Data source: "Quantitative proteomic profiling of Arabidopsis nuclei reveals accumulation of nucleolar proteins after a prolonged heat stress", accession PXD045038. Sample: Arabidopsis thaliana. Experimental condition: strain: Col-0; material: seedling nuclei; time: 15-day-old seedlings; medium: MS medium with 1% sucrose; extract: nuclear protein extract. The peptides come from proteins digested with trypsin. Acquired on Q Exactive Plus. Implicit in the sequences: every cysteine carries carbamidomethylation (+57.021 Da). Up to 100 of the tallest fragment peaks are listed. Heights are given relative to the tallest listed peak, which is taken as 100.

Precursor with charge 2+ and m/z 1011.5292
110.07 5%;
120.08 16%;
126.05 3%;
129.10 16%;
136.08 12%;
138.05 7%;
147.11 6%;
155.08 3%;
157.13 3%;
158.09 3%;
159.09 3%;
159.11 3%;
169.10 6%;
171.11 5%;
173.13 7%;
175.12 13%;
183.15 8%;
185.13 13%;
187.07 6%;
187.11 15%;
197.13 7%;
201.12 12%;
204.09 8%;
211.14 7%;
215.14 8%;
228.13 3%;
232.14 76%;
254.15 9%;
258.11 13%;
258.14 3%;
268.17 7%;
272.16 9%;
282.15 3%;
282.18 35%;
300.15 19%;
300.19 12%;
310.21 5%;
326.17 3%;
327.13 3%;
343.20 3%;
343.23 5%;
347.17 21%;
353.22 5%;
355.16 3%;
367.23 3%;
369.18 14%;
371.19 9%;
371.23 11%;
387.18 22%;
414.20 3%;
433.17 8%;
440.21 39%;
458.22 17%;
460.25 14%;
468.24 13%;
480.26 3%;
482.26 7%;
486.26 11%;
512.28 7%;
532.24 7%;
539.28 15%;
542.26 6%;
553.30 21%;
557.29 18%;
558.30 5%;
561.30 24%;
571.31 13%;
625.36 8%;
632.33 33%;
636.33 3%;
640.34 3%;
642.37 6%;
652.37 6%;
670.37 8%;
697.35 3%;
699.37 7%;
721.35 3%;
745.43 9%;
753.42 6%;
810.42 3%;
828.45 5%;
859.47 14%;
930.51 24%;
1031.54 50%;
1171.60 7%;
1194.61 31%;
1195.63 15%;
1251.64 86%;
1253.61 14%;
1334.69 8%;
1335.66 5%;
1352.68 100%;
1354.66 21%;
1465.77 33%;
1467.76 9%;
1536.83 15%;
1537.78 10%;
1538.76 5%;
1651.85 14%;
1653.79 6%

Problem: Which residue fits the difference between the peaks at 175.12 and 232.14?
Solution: It works out to 57.02, which fits glycine (G) (residue mass 57.02).

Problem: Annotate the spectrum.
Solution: immonium Y 136.08, internal-LA-CO 157.13, y1-NH3 158.09, a2 159.11, b2-H2O 169.10, internal-SL-CO 173.13, y1 175.12, internal-LA 185.13, internal-AD 187.07, b2 187.11, internal-LT-H2O 197.13, internal-SL 201.12, internal-LT 215.14, internal-NI 228.13, y2 232.14, internal-SLA-H2O 254.15, internal-SLA 272.16, b3-H2O 282.18, internal-LAD 300.15, b3 300.19, internal-ALTG 343.20, a4 343.23, y3 347.17, b4-H2O 353.22, internal-LADA 371.19, b4 371.23, y4 460.25, b5-H2O 468.24, b5 486.26, b6-H2O 539.28, b6 557.29, y5 561.30, y6 632.33, b7-H2O 652.37, b7 670.37, y7 745.43, b8-H2O 753.42, b9-H2O 810.42, b9 828.45, y8 859.47, y9 930.51, y10 1031.54, y11 1194.61, y12 1251.64, y13-H2O 1334.69, y13-NH3 1335.66, y13 1352.68, y14 1465.77, y15 1536.83, y16 1651.85

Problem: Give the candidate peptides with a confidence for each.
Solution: VSLADALTGYTANIATLDGR
Est. probability: 0.99

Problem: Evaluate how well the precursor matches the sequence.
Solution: That is an error of +0.5 ppm, since the calculated m/z is 1011.5287.

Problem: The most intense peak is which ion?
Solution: You are looking at y13 at m/z 1352.68, which corresponds to the last 13 residues (TGYTANIATLDGR), charge 1+.

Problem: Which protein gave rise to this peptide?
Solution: (thale cress) hypothetical protein (At4g28480, A0A178V4Q1), residues 269 to 288.

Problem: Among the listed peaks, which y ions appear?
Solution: y1, y2, y3, y4, y5, y6, y7, y8, y9, y10, y11, y12, y13, y14, y15 and y16.